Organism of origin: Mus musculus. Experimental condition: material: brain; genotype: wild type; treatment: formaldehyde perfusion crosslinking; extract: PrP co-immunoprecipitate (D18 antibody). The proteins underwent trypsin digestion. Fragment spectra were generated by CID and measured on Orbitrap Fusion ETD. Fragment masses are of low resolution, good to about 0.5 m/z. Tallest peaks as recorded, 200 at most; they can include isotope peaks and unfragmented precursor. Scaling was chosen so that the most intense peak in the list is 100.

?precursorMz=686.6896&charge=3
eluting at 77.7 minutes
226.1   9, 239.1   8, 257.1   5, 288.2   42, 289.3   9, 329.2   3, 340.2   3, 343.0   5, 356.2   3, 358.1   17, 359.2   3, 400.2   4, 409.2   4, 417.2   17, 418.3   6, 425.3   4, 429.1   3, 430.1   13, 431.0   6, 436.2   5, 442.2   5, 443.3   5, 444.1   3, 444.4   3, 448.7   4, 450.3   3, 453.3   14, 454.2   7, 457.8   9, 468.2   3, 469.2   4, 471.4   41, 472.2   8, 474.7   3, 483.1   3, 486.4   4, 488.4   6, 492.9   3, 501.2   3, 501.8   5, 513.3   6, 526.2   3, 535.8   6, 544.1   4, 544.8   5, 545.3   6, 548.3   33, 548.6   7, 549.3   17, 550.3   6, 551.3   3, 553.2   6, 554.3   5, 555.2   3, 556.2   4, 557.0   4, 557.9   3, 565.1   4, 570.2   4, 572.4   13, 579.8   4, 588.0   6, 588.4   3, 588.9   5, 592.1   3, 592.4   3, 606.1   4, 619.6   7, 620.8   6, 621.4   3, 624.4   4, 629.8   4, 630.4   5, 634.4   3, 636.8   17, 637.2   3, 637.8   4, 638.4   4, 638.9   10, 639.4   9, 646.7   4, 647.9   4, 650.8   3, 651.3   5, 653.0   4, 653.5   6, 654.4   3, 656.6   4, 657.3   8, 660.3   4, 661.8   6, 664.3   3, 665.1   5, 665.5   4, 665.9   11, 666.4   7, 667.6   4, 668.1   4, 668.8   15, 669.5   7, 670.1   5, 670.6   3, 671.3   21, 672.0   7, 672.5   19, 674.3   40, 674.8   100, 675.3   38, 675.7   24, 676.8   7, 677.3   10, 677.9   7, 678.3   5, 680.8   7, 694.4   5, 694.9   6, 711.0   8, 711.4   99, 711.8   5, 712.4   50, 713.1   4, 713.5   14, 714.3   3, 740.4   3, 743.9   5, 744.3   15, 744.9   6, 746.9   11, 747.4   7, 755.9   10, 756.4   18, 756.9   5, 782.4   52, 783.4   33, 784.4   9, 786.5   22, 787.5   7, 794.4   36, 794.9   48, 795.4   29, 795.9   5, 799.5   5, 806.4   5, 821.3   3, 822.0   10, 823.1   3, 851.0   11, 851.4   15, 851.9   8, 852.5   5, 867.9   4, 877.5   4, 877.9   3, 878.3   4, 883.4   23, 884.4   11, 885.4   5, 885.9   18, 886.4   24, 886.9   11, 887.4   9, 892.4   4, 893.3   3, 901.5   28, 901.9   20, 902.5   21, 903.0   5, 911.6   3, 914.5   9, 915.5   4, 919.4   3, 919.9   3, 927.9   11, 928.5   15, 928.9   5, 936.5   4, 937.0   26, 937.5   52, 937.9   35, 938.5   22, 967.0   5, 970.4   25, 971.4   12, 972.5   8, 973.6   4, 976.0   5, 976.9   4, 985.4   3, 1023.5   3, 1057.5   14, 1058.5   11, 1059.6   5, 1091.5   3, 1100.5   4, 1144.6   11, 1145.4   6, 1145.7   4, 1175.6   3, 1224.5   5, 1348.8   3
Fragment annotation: y2 (288.2) | y3 (417.2) | y4 (548.3) | y5 (711.4) | y6 (782.4) | y7 (883.4) | y8 (970.4) | y9 (1057.5) | y10 (1144.6) | y11(2+) (636.8) | y14(2+) (794.9) | y15(2+) (851.4) | y16(2+) (901.5) | y17(2+) (937.0) | b3 (257.1) | b4 (358.1) | b5 (471.4) | b6 (572.4) | b7 (671.3) | b8 (786.5) | b9 (914.5) | b9(2+) (457.8) | b12 (1175.6) | b13(2+) (638.9) | b14(2+) (674.8) | b15(2+) (756.4) | b17(2+) (886.4) | b5-H2O (453.3) | b15-H2O(2+) (746.9) | b4 iso1 (359.2) | y3 iso1 (418.3) | b5 iso1 (472.2) | y6 iso1 (783.4) | b8 iso1 (787.5) | y7 iso1 (884.4) | b9 iso1 (915.5) | y8 iso1 (971.4) | y9 iso1 (1058.5)
Possible peptides:
* GKATLTVDKSSSTAYMELR (secure, 98%)
Modifications: none; Calculated mass: 2057.0463 Da; Mass error: +0.3 ppm; Intensity explained: 42%; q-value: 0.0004; Residues the ladder does not order: G1-K2, L18-R19